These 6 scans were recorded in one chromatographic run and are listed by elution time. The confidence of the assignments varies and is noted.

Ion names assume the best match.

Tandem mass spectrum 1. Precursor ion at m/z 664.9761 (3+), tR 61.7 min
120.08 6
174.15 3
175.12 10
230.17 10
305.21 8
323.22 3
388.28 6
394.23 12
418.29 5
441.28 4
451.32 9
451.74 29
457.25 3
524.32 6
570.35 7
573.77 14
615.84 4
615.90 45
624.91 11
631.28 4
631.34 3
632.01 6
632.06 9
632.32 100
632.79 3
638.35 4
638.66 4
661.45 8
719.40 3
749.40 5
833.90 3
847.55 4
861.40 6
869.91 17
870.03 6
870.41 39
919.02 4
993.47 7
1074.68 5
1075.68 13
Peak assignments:
175.12 y1 +R
631.34 y5
394.23 y6²⁺ +R
451.74 y7²⁺ +D
573.77 y9²⁺ +ED
631.28 y10²⁺ +D
418.29 b1 +[+304.2071]-L
749.40 b4-H3PO4
993.47 b6-H3PO4
632.32 p-H3PO4³⁺
120.08 immonium F
305.21 tag ion
Candidate: [+304.2071]-LFS[+79.9663]DEDDRQINTR
Estimated confidence: confident
Competing matches: none found
Error: -10.5 ppm; Bond coverage: 7 of 12

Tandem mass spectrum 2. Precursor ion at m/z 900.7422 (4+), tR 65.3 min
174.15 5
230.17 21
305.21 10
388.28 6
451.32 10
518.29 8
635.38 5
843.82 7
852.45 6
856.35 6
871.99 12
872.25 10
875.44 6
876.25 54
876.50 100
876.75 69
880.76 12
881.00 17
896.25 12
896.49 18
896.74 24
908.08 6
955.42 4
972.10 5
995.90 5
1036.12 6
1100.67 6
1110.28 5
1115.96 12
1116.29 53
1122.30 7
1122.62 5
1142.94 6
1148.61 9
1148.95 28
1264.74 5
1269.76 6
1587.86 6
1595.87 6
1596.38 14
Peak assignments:
451.32 y1 +K[+304.2071]
1269.76 y5
635.38 y5²⁺
908.08 y7²⁺ +K[+304.2071]I
972.10 y8²⁺ +Q
1036.12 y9²⁺ +Q
1264.74 y13²⁺
1595.87 y20-H2O²⁺
518.29 b3-H3PO4
856.35 b6-H2O
875.44 b7-H3PO4
955.42 b7-H2O
876.25 p-H3PO4⁴⁺
896.25 p-H2O⁴⁺
896.49 p-NH3⁴⁺
305.21 tag ion
876.50 p-H3PO4⁴⁺ iso1
876.75 p-H3PO4⁴⁺ iso2
896.74 p-NH3⁴⁺ iso1
1596.38 y20-H2O²⁺ iso1
Candidate: [+304.2071]-SGS[+79.9663]NGSVVSLEQQQK[+304.2071]IEEQK[+304.2071]K[+304.2071]
Estimated confidence: possible
Competing matches: [+304.2071]-S[+79.9663]GSNGSVVSLEQQQK[+304.2071]IEEQK[+304.2071]K[+304.2071] [unlikely]

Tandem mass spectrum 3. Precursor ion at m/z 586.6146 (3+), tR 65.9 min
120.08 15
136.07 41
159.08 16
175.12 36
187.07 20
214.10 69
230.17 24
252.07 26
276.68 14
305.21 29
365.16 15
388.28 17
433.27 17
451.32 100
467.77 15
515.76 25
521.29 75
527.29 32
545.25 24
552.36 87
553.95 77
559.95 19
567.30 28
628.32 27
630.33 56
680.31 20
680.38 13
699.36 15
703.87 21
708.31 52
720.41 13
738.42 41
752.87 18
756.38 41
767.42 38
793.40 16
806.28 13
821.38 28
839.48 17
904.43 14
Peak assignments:
175.12 y1 +R
630.33 y5
567.30 b2 +[+304.2071]-FD
680.38 b3 +L
767.42 b4 +S
699.36 y6-H3PO4
756.38 y7-H3PO4
515.76 b7-H3PO4²⁺
628.32 b9-H3PO4²⁺
553.95 p-H3PO4³⁺
120.08 immonium F
305.21 tag ion
Candidate: [+304.2071]-FDLSHGS[+79.9663]PQMVR
Estimated confidence: confident
Competing matches: none found
Error: -4.1 ppm; Bond coverage: 5 of 11

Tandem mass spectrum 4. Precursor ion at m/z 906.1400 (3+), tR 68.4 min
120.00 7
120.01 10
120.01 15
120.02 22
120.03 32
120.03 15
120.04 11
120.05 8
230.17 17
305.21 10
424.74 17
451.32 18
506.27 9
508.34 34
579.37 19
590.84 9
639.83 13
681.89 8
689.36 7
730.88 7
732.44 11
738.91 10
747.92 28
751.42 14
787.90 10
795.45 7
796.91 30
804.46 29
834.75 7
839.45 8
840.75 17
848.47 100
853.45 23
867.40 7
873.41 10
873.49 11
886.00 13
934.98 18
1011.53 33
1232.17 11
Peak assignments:
451.32 y1 +K[+304.2071]
508.34 y2 +G
579.37 y3 +A
751.42 y5 +GD
848.47 y6 +P
424.74 y6²⁺
1011.53 y7 +Y
506.27 y7²⁺
639.83 b6²⁺
689.36 b7²⁺ +V
796.91 b9²⁺ +TN
853.45 b10²⁺ +I
934.98 b11²⁺ +Y
590.84 b6-H3PO4²⁺
730.88 b8-H2O²⁺
747.92 b9-H3PO4²⁺
787.90 b9-H2O²⁺
804.46 b10-H3PO4²⁺
886.00 b11-H3PO4²⁺
873.49 p-H3PO4³⁺
305.21 tag ion
Candidate: [+304.2071]-K[+304.2071]TSAS[+79.9663]DVTNIYPGDAGK[+304.2071]
Estimated confidence: possible
Competing matches: [+304.2071]-K[+304.2071]TS[+79.9663]ASDVTNIYPGDAGK[+304.2071] [unlikely]; [+304.2071]-K[+304.2071]T[+79.9663]SASDVTNIYPGDAGK[+304.2071] [unlikely]

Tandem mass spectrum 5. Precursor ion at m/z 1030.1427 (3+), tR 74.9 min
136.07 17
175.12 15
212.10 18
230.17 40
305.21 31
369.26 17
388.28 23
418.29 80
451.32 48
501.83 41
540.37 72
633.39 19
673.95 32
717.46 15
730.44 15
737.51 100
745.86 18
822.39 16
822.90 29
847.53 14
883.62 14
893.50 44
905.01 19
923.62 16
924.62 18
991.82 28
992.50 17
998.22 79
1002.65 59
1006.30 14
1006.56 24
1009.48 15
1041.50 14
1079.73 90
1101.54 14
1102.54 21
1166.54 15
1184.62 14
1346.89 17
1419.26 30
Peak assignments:
175.12 y1 +R
822.39 y17²⁺
418.29 b1 +[+304.2071]-L
730.44 b4 +PNT
893.50 b5 +Y
1101.54 y11-CH4SO
136.07 immonium Y
305.21 tag ion
822.90 y17²⁺ iso1
Candidate: [+304.2071]-LPNTYPNSSS[+79.9663]PGPGGLGGSVHYATM[+15.9949]AR
Estimated confidence: unlikely
Competing matches: [+304.2071]-LPNTYPNS[+79.9663]SSPGPGGLGGSVHYATM[+15.9949]AR [unlikely]; [+304.2071]-LPNTYPNSS[+79.9663]SPGPGGLGGSVHYATM[+15.9949]AR [unlikely]

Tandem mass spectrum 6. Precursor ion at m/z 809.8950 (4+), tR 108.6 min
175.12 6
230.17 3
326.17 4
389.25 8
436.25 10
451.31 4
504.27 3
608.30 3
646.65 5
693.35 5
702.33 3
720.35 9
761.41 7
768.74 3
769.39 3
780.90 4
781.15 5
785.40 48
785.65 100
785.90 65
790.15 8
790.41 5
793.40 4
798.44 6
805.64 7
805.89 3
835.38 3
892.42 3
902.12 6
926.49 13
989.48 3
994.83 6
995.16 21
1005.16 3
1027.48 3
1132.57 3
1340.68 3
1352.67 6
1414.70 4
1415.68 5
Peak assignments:
175.12 y1 +R
389.25 y3 +IT
504.27 y4 +D
720.35 y6 +SE
835.38 y7 +D
436.25 b1 +[+304.2071]-M
761.41 b4 +PID
702.33 y6-H2O
769.39 y12-H3PO4²⁺
1415.68 b20-H2O²⁺
785.40 p-H3PO4⁴⁺
805.64 p-NH3⁴⁺
326.17 internal PID
785.65 p-H3PO4⁴⁺ iso1
785.90 p-H3PO4⁴⁺ iso2
805.89 p-NH3⁴⁺ iso1
Candidate: [+304.2071]-MPIDLVIDDREGGSK[+304.2071]S[+79.9663]DSEDITR
Estimated confidence: possible
Competing matches: [+304.2071]-MPIDLVIDDREGGS[+79.9663]K[+304.2071]SDSEDITR [possible]

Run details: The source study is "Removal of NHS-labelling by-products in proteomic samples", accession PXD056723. Organisms in this study: Homo sapiens and Bos taurus. Recorded for this sample: strain: Expi293; material: cell line tryptic peptides; treatment: pooled quench conditions; extract: phosphopeptide enriched (Zr IMAC); pooled channels: Tris, hydroxylamine, methylamine quench. Digest: trypsin. Fragmentation by HCD; spectra measured on Orbitrap Ascend.